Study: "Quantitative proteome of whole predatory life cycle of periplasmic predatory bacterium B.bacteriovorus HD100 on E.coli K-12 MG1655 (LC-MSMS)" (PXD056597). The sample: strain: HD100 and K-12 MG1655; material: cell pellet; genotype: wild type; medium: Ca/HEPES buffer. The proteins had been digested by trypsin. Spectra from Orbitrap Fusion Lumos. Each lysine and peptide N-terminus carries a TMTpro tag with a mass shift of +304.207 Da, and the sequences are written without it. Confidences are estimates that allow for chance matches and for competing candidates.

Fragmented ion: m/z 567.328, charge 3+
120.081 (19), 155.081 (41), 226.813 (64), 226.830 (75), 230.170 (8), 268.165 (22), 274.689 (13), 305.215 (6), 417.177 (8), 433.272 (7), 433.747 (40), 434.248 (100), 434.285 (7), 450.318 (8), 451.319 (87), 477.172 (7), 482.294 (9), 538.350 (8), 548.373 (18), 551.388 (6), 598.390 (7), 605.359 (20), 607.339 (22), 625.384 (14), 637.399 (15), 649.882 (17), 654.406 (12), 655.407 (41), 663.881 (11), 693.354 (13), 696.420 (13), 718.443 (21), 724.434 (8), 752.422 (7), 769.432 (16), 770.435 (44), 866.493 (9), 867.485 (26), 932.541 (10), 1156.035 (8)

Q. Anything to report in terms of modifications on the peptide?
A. No reportable modification.

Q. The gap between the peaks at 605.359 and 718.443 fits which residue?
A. With a residue mass of 113.084, leucine or isoleucine (L/I) matches the gap of 113.084.

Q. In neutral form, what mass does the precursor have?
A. Result 1698.962 Da; calc: (m/z − 1.00728) × 3.

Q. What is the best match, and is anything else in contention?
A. QTALVDMWK
Match probability: 99%

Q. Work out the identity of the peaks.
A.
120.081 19 unknown
155.081 41 unknown
226.813 64 unknown
226.830 75 unknown
230.170 8 unknown
268.165 22 unknown
274.689 13 unknown
305.215 6 whole tag
417.177 8 unknown
433.272 7 b(1)
433.747 40 unknown
434.248 100 unknown
434.285 7 unknown
450.318 8 unknown
451.319 87 y(1)
477.172 7 unknown
482.294 9 unknown
538.350 8 unknown
548.373 18 unknown
551.388 6 unknown
598.390 7 unknown
605.359 20 b(3)
607.339 22 unknown
625.384 14 unknown
637.399 15 y(2)
649.882 17 unknown
654.406 12 unknown
655.407 41 unknown
663.881 11 unknown
693.354 13 unknown
696.420 13 unknown
718.443 21 b(4)
724.434 8 unknown
752.422 7 unknown
769.432 16 unknown
770.435 44 unknown
866.493 9 unknown
867.485 26 unknown
932.541 10 b(6)
1156.035 8 unknown

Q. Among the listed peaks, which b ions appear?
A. b1, b3, b4 and b6.